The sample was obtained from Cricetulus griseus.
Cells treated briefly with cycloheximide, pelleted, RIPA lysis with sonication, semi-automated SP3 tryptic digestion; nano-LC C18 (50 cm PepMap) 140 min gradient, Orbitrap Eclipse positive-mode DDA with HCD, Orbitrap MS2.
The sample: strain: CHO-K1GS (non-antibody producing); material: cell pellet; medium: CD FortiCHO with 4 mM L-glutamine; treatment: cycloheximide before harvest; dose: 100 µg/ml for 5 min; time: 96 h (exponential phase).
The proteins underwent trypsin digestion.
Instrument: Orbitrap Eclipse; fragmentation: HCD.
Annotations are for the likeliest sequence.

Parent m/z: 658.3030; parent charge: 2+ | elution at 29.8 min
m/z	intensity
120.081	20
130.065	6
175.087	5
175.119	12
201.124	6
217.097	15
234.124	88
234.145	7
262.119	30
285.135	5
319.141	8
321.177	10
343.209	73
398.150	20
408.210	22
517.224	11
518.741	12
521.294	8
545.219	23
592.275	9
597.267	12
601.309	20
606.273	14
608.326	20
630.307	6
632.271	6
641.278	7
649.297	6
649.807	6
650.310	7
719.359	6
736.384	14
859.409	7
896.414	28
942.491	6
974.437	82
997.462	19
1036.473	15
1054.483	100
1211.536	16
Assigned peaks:
- y2, 234.145
- y3, 321.177
- y4, 408.210
- y5, 521.294
- y6, 608.326
- y7, 736.384
- y8, 896.414
- y9, 997.462
- y10, 1054.483
- b2, 262.119
- b3, 319.141
- y7-NH3, 719.359
- y10-H2O, 1036.473
- y10-H2O 2+, 518.741
- y11-H2O 2+, 592.275
- a2, 234.124
- precursor-H2O 2+, 649.297
- int(SL), 201.124
- Imm-F, 120.081
Best hit: NFGTC(cam)QSLSSSK
ID confidence: 0.99
Other possibilities: n/a
Modified residues: carbamidomethylation on C5
Mass error: +3.1 ppm
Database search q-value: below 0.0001